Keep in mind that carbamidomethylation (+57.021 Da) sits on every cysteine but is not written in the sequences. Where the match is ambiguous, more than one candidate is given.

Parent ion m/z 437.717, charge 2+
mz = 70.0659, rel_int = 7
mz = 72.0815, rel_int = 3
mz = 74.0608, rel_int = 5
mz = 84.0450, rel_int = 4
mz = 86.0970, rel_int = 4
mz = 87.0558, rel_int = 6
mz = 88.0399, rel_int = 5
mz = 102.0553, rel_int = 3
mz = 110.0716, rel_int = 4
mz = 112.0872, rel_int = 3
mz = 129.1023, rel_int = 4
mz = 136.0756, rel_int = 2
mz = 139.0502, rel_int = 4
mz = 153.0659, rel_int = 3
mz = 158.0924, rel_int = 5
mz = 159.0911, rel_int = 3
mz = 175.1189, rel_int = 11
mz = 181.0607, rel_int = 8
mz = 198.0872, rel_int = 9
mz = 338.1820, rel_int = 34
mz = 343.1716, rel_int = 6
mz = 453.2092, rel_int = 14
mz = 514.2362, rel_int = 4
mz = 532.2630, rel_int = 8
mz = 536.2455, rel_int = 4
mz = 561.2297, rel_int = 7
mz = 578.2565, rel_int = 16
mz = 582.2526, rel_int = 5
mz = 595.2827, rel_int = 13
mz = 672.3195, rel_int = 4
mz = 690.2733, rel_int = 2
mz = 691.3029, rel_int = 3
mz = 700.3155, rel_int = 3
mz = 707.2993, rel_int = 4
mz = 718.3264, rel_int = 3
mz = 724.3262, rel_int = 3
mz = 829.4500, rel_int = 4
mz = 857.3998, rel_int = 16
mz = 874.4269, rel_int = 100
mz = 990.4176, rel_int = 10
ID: RADNGWR - highly likely, 90%
PTMs: none | Monoisotopic mass: 873.4205 Da | Intensity explained: 46% | Backbone bonds with an ion: 4 of 6 | Taxon: Pseudomonas aeruginosa | Precursor neutral mass: 873.419 Da
Fragment assignments:
* 87.0558 = N immonium
* 88.0399 = D immonium
* 112.0872 = R-NH3 immonium
* 158.0924 = y1-NH3+
* 159.0911 = W immonium
* 175.1189 = y1+
* 343.1716 = b3+
* 514.2362 = b5+
* 532.2630 = y4+
* 672.3195 = a6+
* 700.3155 = b6+
* 718.3264 = y6+
* 874.4269 = prec+

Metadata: Species of origin: Pseudomonas aeruginosa BWHPSA046. Sample conditions: strain: PAO1; material: total cell lysate; extract: streptavidin enrichment of desthiobiotin-clicked proteins. Proteins were cut into peptides with trypsin. For these measurements the instrument was Q Exactive Plus. Charge deconvolution was applied to those fragments whose charge was readable.